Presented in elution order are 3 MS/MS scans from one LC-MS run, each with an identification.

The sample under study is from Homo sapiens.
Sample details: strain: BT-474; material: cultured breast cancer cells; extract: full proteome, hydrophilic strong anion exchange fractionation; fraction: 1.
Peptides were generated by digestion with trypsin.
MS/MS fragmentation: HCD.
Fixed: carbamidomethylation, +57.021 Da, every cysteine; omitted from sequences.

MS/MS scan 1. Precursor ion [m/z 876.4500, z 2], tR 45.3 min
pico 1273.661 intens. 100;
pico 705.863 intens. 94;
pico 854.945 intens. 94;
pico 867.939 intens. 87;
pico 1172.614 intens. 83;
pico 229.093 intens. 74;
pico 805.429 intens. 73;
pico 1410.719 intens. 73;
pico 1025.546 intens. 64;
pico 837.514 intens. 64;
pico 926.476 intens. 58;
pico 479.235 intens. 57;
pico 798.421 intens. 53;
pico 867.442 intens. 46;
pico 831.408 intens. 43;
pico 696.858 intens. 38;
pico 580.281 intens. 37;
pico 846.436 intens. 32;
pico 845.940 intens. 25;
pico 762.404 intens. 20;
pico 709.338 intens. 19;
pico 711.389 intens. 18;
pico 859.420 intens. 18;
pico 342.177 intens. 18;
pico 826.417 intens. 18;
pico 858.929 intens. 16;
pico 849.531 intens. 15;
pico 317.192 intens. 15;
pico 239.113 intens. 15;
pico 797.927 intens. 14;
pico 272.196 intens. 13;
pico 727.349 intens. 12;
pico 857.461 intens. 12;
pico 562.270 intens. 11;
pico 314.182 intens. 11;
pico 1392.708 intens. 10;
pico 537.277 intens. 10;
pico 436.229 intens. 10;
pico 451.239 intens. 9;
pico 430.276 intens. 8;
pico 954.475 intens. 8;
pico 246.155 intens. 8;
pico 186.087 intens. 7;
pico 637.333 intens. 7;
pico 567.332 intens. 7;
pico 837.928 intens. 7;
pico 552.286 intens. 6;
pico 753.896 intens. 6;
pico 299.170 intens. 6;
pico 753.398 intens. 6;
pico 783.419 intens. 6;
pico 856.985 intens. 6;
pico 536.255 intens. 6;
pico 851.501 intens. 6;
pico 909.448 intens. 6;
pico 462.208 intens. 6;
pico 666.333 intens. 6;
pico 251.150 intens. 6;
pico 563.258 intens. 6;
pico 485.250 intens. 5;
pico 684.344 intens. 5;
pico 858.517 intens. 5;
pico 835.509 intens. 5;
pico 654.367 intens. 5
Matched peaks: 246.155 [y2]; 317.192 [y3]; 430.276 [y4]; 567.332 [y5]; 654.367 [y6]; 711.389 [y7]; 798.421 [y8]; 926.476 [y9]; 1025.546 [y10]; 1172.614 [y11]; 1273.661 [y12]; 637.333 [y12++]; 1410.719 [y13]; 705.863 [y13++]; 762.404 [y14++]; 797.927 [y15++]; 229.093 [b2]; 342.177 [b3]; 479.235 [b4]; 580.281 [b5]; 727.349 [b6]; 826.417 [b7]; 954.475 [b8]; 909.448 [y9-NH3]; 1392.708 [y13-H2O]; 696.858 [y13-H2O++]; 753.398 [y14-H2O++]; 753.896 [y14-NH3++]; 462.208 [b4-NH3]; 562.270 [b5-H2O]; 563.258 [b5-NH3]; 709.338 [b6-H2O]; 314.182 [a3]; 451.239 [a4]; 552.286 [a5]; 867.442 [p-H2O++]; 867.939 [p-NH3++]; 239.113 [internal-HT]; 251.150 [internal-IH]; 485.250 [internal-HTFV]
What it could be:
* (carb)-NAIHTFVQSGSHLAAR | 0.99
Mass error: -0.5 ppm
Matched intensity: 70%
Taxon: Homo sapiens

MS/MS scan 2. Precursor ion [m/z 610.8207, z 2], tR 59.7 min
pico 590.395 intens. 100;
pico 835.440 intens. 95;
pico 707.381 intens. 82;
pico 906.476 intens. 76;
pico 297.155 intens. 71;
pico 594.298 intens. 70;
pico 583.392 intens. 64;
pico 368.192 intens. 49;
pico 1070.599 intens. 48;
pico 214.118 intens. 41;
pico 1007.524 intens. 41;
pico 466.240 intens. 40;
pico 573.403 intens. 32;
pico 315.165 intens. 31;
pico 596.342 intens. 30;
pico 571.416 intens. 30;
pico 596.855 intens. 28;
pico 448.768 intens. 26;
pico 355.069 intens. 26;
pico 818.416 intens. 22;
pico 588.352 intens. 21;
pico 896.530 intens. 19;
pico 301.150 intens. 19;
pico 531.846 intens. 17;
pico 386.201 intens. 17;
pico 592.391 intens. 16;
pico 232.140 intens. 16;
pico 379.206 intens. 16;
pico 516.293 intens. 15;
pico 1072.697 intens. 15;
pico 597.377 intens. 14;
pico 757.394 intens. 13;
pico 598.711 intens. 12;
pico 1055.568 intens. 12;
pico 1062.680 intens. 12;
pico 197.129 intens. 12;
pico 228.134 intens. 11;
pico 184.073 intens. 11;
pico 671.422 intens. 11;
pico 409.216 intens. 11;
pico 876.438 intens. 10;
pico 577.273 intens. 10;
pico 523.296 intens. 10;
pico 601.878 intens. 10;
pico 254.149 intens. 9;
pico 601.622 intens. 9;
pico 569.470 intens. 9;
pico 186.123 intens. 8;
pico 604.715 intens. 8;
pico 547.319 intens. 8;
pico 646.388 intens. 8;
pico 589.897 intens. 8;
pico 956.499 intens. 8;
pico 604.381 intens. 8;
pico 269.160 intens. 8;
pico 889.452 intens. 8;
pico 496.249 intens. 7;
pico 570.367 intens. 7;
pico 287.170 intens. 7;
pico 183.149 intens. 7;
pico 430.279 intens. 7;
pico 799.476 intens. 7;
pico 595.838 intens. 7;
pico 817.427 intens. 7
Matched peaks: 232.140 [y2]; 379.206 [y3]; 466.240 [y4]; 594.298 [y5]; 707.381 [y6]; 835.440 [y7]; 906.476 [y8]; 1007.524 [y9]; 214.118 [b2]; 315.165 [b3]; 386.201 [b4]; 577.273 [y5-NH3]; 817.427 [y7-H2O]; 818.416 [y7-NH3]; 409.216 [y7-H2O++]; 889.452 [y8-NH3]; 297.155 [b3-H2O]; 368.192 [b4-H2O]; 496.249 [b5-H2O]; 186.123 [a2]; 287.170 [a3]; 301.150 [internal-TAQ]
What it could be:
* (carb)-GLTAQIQSFGR | 0.99
Mass error: -3.3 ppm
Matched intensity: 50%
Taxon: Homo sapiens

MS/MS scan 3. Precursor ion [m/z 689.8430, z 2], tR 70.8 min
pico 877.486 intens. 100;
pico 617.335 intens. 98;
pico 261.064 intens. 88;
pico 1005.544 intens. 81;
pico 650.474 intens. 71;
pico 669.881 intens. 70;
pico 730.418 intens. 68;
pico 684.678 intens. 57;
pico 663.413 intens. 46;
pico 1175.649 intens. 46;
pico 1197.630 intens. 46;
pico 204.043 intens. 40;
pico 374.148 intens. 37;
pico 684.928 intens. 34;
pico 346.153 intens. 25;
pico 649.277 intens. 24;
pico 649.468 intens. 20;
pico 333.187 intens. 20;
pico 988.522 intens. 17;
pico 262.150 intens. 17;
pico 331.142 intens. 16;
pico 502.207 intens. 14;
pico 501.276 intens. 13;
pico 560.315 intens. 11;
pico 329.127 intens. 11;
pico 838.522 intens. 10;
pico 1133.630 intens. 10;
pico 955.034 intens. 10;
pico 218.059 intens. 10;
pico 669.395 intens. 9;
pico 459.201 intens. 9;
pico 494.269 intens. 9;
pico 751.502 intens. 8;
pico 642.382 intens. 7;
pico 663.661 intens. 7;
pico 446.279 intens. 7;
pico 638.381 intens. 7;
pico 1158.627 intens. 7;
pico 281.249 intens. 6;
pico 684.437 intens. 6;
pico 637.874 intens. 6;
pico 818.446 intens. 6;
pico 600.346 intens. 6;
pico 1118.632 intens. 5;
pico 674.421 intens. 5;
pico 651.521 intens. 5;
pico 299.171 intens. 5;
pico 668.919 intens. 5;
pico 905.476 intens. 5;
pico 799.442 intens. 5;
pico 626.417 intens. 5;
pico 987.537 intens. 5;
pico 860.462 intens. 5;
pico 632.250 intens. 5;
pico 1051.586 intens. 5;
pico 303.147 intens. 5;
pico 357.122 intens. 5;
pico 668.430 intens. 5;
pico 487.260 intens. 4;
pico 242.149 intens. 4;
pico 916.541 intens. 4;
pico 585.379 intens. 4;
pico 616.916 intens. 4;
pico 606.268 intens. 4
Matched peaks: 262.150 [y2]; 333.187 [y3]; 560.315 [y5]; 617.335 [y6]; 730.418 [y7]; 877.486 [y8]; 1005.544 [y9]; 1118.632 [y10]; 1175.649 [y11]; 204.043 [b1]; 261.064 [b2]; 374.148 [b3]; 502.207 [b4]; 649.277 [b5]; 860.462 [y8-NH3]; 987.537 [y9-H2O]; 988.522 [y9-NH3]; 494.269 [y9-H2O++]; 1158.627 [y11-NH3]; 632.250 [b5-NH3]; 346.153 [a3]; 242.149 [internal-LQ]; 299.171 [internal-GLQ]
What it could be:
* (carb)-CGLQFLGNIASR | 0.90
Mass error: -7.9 ppm
Matched intensity: 56%
Taxon: Homo sapiens